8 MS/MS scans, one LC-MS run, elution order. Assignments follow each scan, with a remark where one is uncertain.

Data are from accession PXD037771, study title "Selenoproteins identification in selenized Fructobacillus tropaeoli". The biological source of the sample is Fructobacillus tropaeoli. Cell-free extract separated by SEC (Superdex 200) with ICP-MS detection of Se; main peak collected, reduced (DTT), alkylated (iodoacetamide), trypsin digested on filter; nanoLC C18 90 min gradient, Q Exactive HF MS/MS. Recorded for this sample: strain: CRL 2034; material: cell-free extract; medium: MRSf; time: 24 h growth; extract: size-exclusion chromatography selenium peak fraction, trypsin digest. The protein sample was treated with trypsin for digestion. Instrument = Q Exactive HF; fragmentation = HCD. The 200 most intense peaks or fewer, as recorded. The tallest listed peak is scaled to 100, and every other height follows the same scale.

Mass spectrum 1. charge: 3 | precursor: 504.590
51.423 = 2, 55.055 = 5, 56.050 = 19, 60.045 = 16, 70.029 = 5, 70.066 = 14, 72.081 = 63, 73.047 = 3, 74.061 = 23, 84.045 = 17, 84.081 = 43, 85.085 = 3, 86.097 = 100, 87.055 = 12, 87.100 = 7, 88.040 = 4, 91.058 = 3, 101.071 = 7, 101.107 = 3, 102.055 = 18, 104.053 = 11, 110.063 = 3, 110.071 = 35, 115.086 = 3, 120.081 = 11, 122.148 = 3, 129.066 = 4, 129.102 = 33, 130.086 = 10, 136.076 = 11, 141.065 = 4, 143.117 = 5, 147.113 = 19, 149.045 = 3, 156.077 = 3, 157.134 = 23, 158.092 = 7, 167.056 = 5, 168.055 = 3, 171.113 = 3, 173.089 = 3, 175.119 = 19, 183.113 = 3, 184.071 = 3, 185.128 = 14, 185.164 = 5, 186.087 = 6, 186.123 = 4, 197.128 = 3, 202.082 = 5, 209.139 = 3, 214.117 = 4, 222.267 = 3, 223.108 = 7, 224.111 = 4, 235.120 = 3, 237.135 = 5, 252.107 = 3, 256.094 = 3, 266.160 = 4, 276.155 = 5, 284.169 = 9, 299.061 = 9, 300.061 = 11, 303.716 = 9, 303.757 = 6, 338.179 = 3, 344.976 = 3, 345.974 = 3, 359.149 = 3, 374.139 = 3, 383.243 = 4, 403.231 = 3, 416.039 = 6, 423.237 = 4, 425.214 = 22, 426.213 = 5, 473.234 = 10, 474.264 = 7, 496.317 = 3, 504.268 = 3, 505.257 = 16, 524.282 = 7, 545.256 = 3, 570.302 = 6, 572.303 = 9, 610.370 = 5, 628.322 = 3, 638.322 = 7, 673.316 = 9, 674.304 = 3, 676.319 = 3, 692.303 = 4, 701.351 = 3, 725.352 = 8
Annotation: 175.119 is y1 +R, 338.179 is y2 +Y, 425.214 is y3 +S, 524.282 is y4 +V, 638.322 is y5 +N, 725.352 is y6 +S, 545.256 is b5, 673.316 is b7 +AG, 158.092 is y1-NH3, 101.107 is a1, 60.045 is Imm-S, 72.081 is Imm-V, 74.061 is Imm-T, 84.045 is Imm-E-H2O, 84.081 is Imm-K-NH3, 86.097 is Imm-L/I, 87.055 is Imm-N, 88.040 is Imm-D, 102.055 is Imm-E, 136.076 is Imm-Y, 85.085 is Imm-K-NH3 iso1, 87.100 is Imm-L/I iso1, 426.213 is y3 iso1
Peptide call: KEATDAGLSNVSYR as its M+1 isotope
Estimated confidence: 95%
Could also be: none close

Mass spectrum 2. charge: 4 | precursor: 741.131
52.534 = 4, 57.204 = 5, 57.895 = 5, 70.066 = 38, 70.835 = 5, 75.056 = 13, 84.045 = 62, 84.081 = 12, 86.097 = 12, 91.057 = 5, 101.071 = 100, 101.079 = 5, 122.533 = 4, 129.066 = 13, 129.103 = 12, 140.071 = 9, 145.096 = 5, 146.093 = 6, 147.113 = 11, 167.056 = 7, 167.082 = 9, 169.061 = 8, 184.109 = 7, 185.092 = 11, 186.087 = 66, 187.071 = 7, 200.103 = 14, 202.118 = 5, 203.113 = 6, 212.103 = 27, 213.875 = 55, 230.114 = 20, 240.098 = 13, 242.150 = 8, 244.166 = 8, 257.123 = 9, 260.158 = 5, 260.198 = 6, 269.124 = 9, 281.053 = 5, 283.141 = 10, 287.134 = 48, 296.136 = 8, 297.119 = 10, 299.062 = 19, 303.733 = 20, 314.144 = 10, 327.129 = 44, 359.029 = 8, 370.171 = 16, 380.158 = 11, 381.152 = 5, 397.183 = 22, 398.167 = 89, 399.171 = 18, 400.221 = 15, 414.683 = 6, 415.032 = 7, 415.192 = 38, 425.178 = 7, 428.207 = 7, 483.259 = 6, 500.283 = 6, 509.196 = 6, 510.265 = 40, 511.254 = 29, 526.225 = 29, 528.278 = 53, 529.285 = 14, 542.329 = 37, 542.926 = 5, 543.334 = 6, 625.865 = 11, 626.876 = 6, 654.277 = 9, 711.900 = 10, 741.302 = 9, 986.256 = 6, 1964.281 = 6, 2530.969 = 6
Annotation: 147.113 is y1 +K, 260.198 is y2 +I, 542.329 is y5 +PGQ, 625.865 is y12 2+, 711.900 is y14 2+ +GN(deam), 230.114 is b2 +QT, 287.134 is b3 +G, 415.192 is b4 +Q, 528.278 is b5 +L, 129.103 is y1-H2O, 212.103 is b2-H2O, 269.124 is b3-H2O, 397.183 is b4-H2O, 398.167 is b4-NH3, 510.265 is b5-H2O, 511.254 is b5-NH3, 101.071 is a1, 202.118 is a2, 500.283 is a5, 129.066 is AG internal, 186.087 is GQ internal, 187.071 is DA internal, 200.103 is AQ internal, 242.150 is QL internal, 257.123 is QQ internal, 283.141 is PGQ internal, 314.144 is QQG internal, 327.129 is PND internal, 400.221 is TGQL internal, 526.225 is PNDAQ internal, 70.066 is Imm-P, 84.045 is Imm-Q-NH3, 84.081 is Imm-K-NH3, 86.097 is Imm-L/I, 399.171 is b4-NH3 iso1, 529.285 is b5 iso1, 543.334 is y5 iso1
Peptide call: QTGQLPNDAQQGQTAGN(deam)GRPQAAKPGQIK as its M+1 isotope
Estimated confidence: 85%
Could also be: none close

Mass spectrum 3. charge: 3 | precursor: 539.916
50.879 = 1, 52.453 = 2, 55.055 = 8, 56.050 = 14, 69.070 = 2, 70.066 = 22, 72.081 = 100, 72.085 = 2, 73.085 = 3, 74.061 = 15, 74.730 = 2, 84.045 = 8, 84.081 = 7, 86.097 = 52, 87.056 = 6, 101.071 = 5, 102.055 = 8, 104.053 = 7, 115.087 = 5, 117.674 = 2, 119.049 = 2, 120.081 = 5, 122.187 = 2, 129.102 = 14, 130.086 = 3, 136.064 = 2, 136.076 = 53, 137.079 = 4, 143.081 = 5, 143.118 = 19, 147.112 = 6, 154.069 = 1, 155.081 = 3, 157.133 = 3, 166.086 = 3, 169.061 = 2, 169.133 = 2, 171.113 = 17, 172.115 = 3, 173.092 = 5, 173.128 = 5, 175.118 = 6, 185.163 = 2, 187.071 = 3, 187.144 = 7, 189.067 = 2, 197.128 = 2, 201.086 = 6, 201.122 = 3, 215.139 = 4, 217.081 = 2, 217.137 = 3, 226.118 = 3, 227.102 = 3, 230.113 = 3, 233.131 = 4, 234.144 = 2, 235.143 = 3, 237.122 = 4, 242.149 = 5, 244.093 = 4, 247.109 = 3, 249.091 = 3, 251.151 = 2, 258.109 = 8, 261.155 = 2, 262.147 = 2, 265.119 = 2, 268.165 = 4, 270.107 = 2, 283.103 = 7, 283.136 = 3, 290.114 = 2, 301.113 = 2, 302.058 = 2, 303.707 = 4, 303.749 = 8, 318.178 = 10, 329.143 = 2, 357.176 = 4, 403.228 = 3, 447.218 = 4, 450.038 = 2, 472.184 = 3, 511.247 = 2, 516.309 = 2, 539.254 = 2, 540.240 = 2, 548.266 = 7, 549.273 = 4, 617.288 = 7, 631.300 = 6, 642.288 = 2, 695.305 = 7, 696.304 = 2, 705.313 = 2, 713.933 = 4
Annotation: 147.112 is y1 +K, 74.061 is y1 2+, 261.155 is y2 +N, 318.178 is y3 +G, 447.218 is y4 +E, 548.266 is y5 +T, 695.305 is y6 +M(ox), 171.113 is b2 +VA, 242.149 is b3 +A, 129.102 is y1-H2O, 130.086 is y1-NH3, 631.300 is y6-CH4SO, 642.288 is b7-H2O, 143.118 is a2, 115.087 is AA-CO internal, 143.081 is AA internal, 169.061 is EG-H2O internal, 173.092 is AE-CO internal, 187.071 is EG internal, 189.067 is GM internal, 201.086 is AE internal, 237.122 is TY-CO internal, 247.109 is VM(ox) internal, 249.091 is M(ox)T internal, 258.109 is AEG internal, 265.119 is TY internal, 283.103 is EGN-H2O internal, 290.114 is GMT internal, 301.113 is EGN internal, 329.143 is AAEG internal, 72.081 is Imm-V, 84.045 is Imm-E-H2O, 84.081 is Imm-K-NH3, 87.056 is Imm-N, 102.055 is Imm-E, 104.053 is Imm-M, 136.076 is Imm-Y, 73.085 is Imm-V iso1, 137.079 is Imm-Y iso1, 172.115 is b2 iso1, 549.273 is y5 iso1, 696.304 is y6 iso1
Peptide call: VAAEGMTYVM(ox)TEGNK as its M+1 isotope
Estimated confidence: 99%
Could also be: none close

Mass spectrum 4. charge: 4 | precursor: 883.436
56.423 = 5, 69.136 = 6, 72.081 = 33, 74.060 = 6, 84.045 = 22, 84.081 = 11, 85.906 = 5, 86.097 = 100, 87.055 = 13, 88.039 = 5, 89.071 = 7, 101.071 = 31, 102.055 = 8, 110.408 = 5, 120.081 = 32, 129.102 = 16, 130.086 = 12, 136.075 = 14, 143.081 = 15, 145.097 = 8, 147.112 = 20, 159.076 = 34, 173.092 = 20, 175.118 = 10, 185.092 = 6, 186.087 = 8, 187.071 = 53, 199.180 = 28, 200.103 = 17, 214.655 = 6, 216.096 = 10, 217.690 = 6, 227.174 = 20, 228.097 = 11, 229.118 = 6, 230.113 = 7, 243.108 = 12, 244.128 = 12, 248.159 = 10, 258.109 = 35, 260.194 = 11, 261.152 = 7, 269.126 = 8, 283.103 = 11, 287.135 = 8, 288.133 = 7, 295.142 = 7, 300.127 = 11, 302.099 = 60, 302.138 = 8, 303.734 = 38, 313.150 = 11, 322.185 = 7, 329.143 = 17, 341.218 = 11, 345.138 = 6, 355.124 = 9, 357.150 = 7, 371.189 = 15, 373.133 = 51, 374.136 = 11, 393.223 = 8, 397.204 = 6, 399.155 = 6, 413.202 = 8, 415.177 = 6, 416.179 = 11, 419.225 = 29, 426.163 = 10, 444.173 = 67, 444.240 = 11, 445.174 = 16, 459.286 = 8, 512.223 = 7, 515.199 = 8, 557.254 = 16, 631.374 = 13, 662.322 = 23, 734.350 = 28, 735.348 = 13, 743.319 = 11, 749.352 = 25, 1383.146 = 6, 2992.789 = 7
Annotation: 147.112 is y1 +K, 74.060 is y1 2+, 260.194 is y2 +L, 459.286 is y4 +AQ, 631.374 is y6 +TA, 187.071 is b2 +DA, 302.099 is b3 +D, 373.133 is b4 +A, 444.173 is b5 +A, 557.254 is b6 +L, 743.319 is b8 +DA, 129.102 is y1-H2O, 130.086 is y1-NH3, 355.124 is b4-H2O, 426.163 is b5-H2O, 88.039 is a1, 159.076 is a2, 345.138 is a4, 143.081 is AA internal, 145.097 is AT-CO internal, 173.092 is AT internal, 186.087 is QG internal, 200.103 is AQ internal, 216.096 is TN internal, 229.118 is LD internal, 230.113 is AGT internal, 243.108 is NQ internal, 244.128 is AAT internal, 258.109 is ADA internal, 269.126 is ATN-H2O internal, 287.135 is ATN internal, 300.127 is NQG internal, 329.143 is ADAA internal, 357.150 is NNQ internal, 371.189 is DAAL internal, 72.081 is Imm-V, 84.045 is Imm-Q-NH3, 84.081 is Imm-K-NH3, 86.097 is Imm-L/I, 87.055 is Imm-N, 101.071 is Imm-Q, 120.081 is Imm-F, 374.136 is b4 iso1, 445.174 is b5 iso1
Peptide call: DADAALDAATNNQGFTAAQSAGTTAITNHVTAAQLK as its M+1 isotope
Estimated confidence: 85%
Could also be: none close

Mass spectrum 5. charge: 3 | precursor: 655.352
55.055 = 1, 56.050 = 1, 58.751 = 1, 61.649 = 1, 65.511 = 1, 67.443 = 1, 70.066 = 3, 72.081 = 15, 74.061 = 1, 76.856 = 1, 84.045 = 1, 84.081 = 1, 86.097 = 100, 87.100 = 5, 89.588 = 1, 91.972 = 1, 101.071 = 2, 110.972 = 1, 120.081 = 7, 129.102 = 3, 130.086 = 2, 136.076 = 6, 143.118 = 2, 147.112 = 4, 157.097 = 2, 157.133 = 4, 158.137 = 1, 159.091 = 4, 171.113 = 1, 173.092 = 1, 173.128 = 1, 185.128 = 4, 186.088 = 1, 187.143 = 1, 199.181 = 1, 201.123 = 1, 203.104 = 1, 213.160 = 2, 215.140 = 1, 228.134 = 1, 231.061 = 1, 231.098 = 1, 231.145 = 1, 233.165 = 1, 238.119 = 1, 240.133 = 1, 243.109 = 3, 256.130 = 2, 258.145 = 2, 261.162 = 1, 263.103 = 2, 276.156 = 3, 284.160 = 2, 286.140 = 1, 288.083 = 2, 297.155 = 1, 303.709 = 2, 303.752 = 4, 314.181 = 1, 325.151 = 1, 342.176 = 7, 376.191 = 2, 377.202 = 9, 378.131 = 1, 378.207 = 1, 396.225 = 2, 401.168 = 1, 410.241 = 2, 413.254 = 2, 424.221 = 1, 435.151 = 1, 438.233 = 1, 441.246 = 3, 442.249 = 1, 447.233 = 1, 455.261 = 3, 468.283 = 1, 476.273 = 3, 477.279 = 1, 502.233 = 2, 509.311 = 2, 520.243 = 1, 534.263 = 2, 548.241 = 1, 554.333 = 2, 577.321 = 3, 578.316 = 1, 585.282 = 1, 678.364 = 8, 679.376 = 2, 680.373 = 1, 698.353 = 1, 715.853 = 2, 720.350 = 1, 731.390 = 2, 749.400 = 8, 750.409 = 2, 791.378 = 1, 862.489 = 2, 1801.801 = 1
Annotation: 147.112 is y1 +K, 74.061 is y1 2+, 276.156 is y2 +E, 377.202 is y3 +T, 476.273 is y4 +V, 577.321 is y5 +T, 678.364 is y6 +T, 749.400 is y7 +A, 862.489 is y8 +L, 157.097 is b2 +VG, 342.176 is b4 +GQ, 441.246 is b5 +V, 554.333 is b6 +L, 130.086 is y1-NH3, 258.145 is y2-H2O, 731.390 is y7-H2O, 325.151 is b4-NH3, 424.221 is b5-NH3, 129.102 is a2, 314.181 is a4, 413.254 is a5, 143.118 is GL-CO internal, 157.133 is LA-CO internal, 171.113 is GL internal, 173.092 is AT internal, 173.128 is TV-CO internal, 185.128 is LA internal, 186.088 is GQ internal, 201.123 is TV internal, 203.104 is TT internal, 213.160 is VL internal, 228.134 is QV internal, 231.061 is DD internal, 231.098 is TE internal, 233.165 is LF-CO internal, 243.109 is GGQ internal, 261.162 is LF internal, 263.103 is FD internal, 286.140 is DGL internal, 288.083 is DDG internal, 378.131 is FDD internal, 401.168 is DDGL internal, 435.151 is FDDG internal, 72.081 is Imm-V, 84.045 is Imm-E-H2O, 84.081 is Imm-K-NH3, 86.097 is Imm-L/I, 101.071 is Imm-Q, 120.081 is Imm-F, 87.100 is Imm-L/I iso1, 158.137 is LA-CO internal iso1, 378.207 is y3 iso1, 442.249 is b5 iso1, 477.279 is y4 iso1, 750.409 is y7 iso1
Peptide call: VGGQVLFDDGLLATTVTEK as its M+1 isotope
Estimated confidence: 99%
Could also be: none close

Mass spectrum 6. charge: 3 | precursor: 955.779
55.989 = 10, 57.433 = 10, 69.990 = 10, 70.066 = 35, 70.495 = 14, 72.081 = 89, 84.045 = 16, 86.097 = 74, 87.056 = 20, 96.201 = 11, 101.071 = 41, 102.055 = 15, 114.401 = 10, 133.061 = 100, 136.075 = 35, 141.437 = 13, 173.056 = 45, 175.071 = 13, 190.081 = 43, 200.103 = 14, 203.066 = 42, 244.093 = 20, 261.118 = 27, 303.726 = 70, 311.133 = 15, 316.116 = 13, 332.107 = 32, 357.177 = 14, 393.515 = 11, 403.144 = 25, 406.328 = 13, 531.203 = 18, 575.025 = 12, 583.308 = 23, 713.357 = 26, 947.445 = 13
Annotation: 133.061 is y1 +N, 190.081 is y2 +G, 261.118 is y3 +A, 203.066 is b2 +SD, 332.107 is b3 +E, 403.144 is b4 +A, 531.203 is b5 +Q, 173.056 is y2-NH3, 244.093 is y3-NH3, 175.071 is a2, 200.103 is AQ internal, 316.116 is DEA internal, 357.177 is QID internal, 583.308 is PSVAID internal, 70.066 is Imm-P, 72.081 is Imm-V, 84.045 is Imm-E-H2O, 86.097 is Imm-L/I, 87.056 is Imm-N, 101.071 is Imm-Q, 102.055 is Imm-E
Peptide call: SDEAQIDPSVAIDEVVDAAHGQLDQAGN as its M+1 isotope
Estimated confidence: 90%
Could also be: none close

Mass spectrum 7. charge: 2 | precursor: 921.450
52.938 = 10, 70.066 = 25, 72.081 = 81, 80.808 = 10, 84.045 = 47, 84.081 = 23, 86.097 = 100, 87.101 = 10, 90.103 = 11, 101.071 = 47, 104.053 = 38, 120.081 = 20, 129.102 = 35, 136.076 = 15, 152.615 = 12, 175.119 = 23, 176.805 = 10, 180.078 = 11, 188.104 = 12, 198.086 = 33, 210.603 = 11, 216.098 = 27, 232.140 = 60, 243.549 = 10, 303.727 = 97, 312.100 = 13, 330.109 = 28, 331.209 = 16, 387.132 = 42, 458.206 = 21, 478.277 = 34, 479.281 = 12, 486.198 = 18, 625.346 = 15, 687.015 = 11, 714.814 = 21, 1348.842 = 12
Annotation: 175.119 is y1 +R, 232.140 is y2 +G, 331.209 is y3 +V, 478.277 is y4 +F, 625.346 is y5 +F, 216.098 is b2 +QS, 198.086 is b2-H2O, 330.109 is b3-NH3, 387.132 is b4-NH3, 486.198 is b5-NH3, 101.071 is a1, 188.104 is a2, 72.081 is Imm-V, 84.045 is Imm-E-H2O, 86.097 is Imm-L/I, 104.053 is Imm-M, 120.081 is Imm-F, 87.101 is Imm-L/I iso1, 479.281 is y4 iso1
Peptide call: QSMGVDEIENLFFVGR as its M+1 isotope
Estimated confidence: 90%
Could also be: none close

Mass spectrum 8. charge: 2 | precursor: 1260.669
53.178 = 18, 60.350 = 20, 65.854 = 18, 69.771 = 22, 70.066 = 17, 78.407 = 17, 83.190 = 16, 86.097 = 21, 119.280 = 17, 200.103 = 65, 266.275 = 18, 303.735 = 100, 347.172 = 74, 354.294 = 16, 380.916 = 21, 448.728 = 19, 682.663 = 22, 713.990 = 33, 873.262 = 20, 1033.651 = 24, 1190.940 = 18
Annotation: 1033.651 is y9, 200.103 is b2 +QA, 86.097 is Imm-L/I
Peptide call: QAEADLAATGADLEQVRVAYLGKK as its M+3 isotope
Estimated confidence: 40%
Could also be: QAEADLAATGADLEQ(deam)VRVAYLGKK as its M+2 isotope, probability 15%
The 1 Da shift has two readings: isotope or deamidation.